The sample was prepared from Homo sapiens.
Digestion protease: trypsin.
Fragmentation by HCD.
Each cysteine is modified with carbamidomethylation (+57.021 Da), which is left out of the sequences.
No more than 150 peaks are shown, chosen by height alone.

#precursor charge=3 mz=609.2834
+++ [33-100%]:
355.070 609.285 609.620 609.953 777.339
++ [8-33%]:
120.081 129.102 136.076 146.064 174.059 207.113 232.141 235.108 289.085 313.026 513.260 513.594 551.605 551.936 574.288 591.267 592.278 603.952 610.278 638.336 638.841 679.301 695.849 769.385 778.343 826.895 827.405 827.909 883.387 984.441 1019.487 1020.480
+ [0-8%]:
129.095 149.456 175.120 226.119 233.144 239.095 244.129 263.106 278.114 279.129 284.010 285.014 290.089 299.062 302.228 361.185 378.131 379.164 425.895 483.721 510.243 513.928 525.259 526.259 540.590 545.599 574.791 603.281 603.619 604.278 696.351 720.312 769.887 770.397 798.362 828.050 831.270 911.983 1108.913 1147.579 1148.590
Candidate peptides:
#1 [+42.0106]-MDFDKKGGKGETEEGR | 99%
Modified residues: acetylation on the N-terminus; Elemental formula: C75H120N22O29S; Share of listed intensity explained: 68%; Source protein: Casein kinase I isoform gamma-2 (CSNK1G2, P78368); Location: 1-16; Observed mass: 1824.828 Da; Stretches of unproven order: G7-K9, T12-E13
Fragment annotation:
609.285 p^3
609.620 p^3 13C
609.953 p^3 13C2
777.339 y7
826.895 y15^2
146.064 a1
174.059 b1
591.267 y5
120.081 imm(F)
695.849 y13^2
1019.487 y10
574.288 y11^2
513.260 y14^3
232.141 y2
513.594 y14^3 13C
551.936 y15^3 13C
638.336 y12^2
638.841 y12^2 13C
778.343 y7 13C
551.605 y15^3
769.385 y14^2
289.085 b2
603.281 p-H2O^3
1147.579 y11
361.185 y3
525.259 b9^2
696.351 y13^2 13C
510.243 y10^2
603.619 p-H2O^3 13C
574.791 y11^2 13C
175.120 y1
769.887 y14^2 13C
1148.590 y11 13C
513.928 y14^3 13C2
244.129 int. DK
720.312 y6
378.131 int. DFD
290.089 b2 13C
233.144 y2 13C